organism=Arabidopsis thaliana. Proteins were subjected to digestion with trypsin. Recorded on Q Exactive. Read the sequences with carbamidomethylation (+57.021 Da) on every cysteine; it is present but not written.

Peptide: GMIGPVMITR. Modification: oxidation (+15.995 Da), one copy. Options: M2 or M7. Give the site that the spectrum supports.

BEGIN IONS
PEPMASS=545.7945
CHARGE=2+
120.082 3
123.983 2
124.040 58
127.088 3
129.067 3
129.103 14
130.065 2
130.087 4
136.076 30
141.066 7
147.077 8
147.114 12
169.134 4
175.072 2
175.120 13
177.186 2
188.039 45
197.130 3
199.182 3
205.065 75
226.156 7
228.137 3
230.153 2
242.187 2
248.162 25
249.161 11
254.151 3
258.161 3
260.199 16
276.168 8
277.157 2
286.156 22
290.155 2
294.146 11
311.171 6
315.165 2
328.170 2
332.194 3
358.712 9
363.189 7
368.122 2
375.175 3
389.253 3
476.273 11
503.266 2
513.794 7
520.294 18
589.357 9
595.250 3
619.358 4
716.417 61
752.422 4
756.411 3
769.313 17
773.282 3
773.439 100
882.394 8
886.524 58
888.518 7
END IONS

M2 bears the modification, and the peptide is GM(+15.99)IGPVMITR. Ion evidence (b2 at 205.065, y6 at 716.417 and y7 at 773.439) fits M2, not M7.

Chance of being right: 99%
Fragment annotation: [(773.439, "y7"), (205.065, "b2"), (716.417, "y6"), (886.524, "y8"), (520.294, "y4"), (175.120, "y1"), (358.712, "y6^2+"), (276.168, "y2"), (141.066, "b2-CH4SO"), (513.794, "p-CH4SO^2+"), (311.171, "b4-CH4SO"), (619.358, "y5"), (169.134, "internal PV-CO"), (258.161, "y2-H2O"), (254.151, "b3-CH4SO"), (197.130, "internal PV"), (389.253, "y3"), (375.175, "b4"), (756.411, "y7-NH3"), (503.266, "y4-NH3"), (328.170, "internal PVM"), (290.155, "a3")]